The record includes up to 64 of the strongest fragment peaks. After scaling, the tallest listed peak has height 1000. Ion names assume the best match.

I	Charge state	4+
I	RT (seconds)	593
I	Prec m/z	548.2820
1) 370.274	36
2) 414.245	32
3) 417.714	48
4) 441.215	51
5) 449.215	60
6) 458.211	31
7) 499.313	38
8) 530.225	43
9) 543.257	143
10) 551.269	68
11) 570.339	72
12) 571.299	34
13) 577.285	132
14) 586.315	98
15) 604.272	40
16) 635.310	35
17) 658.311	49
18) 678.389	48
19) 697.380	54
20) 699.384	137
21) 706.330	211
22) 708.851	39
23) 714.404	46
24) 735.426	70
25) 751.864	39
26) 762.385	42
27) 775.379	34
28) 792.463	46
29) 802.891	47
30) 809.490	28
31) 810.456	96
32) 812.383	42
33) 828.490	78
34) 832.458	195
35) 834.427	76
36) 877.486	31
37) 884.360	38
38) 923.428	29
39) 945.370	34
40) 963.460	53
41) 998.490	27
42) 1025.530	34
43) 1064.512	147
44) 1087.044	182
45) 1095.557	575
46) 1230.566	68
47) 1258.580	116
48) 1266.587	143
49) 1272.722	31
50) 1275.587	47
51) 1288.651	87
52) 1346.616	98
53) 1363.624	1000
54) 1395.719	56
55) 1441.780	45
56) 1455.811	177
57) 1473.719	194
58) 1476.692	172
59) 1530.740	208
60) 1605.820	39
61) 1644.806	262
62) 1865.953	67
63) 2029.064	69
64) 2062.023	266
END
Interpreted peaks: internal KKL at 370.274, b7++ at 414.245, y7++ at 417.714, b4 at 458.211, internal EKKL at 499.313, y5 at 577.285, b5 at 586.315, b6-NH3 at 697.380, y6 at 706.330, b6 at 714.404, y14++ at 802.891, b7-H2O at 809.490, b7-NH3 at 810.456, y7 at 834.427, y8 at 963.460, y9 at 1064.512, parent++ at 1095.557, y11 at 1266.587, y12-NH3 at 1346.616, y12 at 1363.624, y13 at 1476.692, y18 at 2062.023
Putative peptide: KEAEKKLPSDTEKEDRSLS
Match probability: 0.99
Mods: none
Precursor mass error: -8.5 ppm
Protein: Reticulon-4 (Rtn4, Q9JK11)
Species: Rattus norvegicus
Order not fixed by the main ion series: E2-E4, S9-D10, D15-S19
Further peaks fit a co-eluting peptide: KGPGPGGPGGAGGARGGAGGGP, charge 3, m/z 549.27; its peaks: b10 at 762.385, b17 at 1288.651, b20 at 1473.719, b21 at 1530.740

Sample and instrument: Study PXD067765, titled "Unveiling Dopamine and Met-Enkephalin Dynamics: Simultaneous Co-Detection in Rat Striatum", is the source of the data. The biological source of the sample is Rattus norvegicus. Sample details: material: striatal slice releasate; extract: C18 microbead capture. Protease: none. The instrument in this experiment was timsTOF Pro 2.